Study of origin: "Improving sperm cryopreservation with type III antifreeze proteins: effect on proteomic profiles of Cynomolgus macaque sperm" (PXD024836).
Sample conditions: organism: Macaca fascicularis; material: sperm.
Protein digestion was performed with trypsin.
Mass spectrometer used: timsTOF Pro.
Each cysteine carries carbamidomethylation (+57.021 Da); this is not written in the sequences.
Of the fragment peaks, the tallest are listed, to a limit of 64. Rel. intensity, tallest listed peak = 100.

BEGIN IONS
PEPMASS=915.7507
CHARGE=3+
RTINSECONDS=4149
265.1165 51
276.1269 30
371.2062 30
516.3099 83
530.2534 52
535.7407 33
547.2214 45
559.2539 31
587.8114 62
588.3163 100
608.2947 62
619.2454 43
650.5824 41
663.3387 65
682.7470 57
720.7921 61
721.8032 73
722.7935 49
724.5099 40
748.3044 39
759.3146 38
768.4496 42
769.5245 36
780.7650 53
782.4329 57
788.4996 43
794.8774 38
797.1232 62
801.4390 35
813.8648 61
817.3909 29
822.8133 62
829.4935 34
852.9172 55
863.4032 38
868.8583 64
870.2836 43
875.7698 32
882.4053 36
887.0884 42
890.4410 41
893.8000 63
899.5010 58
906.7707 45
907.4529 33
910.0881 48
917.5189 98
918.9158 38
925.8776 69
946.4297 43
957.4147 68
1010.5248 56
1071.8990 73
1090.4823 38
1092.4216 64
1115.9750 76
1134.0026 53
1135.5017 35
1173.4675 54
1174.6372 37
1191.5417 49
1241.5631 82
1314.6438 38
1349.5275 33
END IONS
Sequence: YTTLSCRPCDEGMFQVFHDLLR - 0.90
PTMs: only the fixed ones
Molecular formula: C119H181N33O36S3
Error: -7.5 ppm
Matched intensity: 21%
Cleavages seen: 8 of 21
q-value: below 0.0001
Observed mass: 2744.230 Da
Order taken from the database: Y1-T2, T3-L4, C6-R7, P8-G12, F14-Q15, V16-H18, D19-R22
Peak assignments: 516.3099 y4; 587.8114 y9²⁺; 720.7921 b12²⁺; 899.5010 y7; 782.4329 y6-H2O; 1010.5248 y8-NH3; 1134.0026 y18²⁺; 265.1165 b2; 619.2454 b10-NH3²⁺; 794.8774 y13-H2O²⁺; 1090.4823 y17²⁺; 1174.6372 y9; 882.4053 b7